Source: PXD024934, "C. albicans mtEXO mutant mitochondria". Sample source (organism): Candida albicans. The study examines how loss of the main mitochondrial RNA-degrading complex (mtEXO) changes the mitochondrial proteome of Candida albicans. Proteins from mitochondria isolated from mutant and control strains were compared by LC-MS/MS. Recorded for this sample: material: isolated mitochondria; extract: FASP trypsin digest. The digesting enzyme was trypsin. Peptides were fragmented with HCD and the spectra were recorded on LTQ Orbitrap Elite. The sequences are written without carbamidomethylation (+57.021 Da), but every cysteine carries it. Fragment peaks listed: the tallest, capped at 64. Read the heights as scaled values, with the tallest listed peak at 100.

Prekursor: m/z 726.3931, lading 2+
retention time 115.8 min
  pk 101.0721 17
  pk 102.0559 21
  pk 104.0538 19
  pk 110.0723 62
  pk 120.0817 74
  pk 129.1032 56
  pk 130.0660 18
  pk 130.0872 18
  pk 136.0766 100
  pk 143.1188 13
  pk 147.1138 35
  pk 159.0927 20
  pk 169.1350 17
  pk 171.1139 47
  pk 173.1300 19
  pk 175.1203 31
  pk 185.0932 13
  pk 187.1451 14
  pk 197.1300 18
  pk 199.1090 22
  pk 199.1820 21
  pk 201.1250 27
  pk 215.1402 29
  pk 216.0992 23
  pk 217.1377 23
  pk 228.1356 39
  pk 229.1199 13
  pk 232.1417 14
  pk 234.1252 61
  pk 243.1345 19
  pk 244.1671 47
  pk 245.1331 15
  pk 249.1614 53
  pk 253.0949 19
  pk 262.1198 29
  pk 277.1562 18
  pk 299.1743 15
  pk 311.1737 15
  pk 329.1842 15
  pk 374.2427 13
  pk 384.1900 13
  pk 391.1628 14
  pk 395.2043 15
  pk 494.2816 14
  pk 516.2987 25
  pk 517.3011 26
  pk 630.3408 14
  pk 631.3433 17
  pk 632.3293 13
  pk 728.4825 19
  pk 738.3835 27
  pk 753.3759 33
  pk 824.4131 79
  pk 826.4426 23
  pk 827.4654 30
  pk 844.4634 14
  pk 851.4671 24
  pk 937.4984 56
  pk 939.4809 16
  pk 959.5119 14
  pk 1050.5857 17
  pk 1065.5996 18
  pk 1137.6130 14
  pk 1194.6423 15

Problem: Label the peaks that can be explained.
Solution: 175.1203: y1 +R | 232.1417: y2 +G | 395.2043: y3 +Y | 753.3759: y6 +CVV | 824.4131: y7 +A | 937.4984: y8 +L | 1050.5857: y9 +L | 1137.6130: y10 +S | 171.1139: b2 +LG | 228.1356: b3 +G | 632.3293: y12-H2O++ | 384.1900: b5-H2O | 143.1188: a2 | 136.0766: Imm-Y

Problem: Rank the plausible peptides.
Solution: LGGSSLLACVVYGR [very strong, 99%]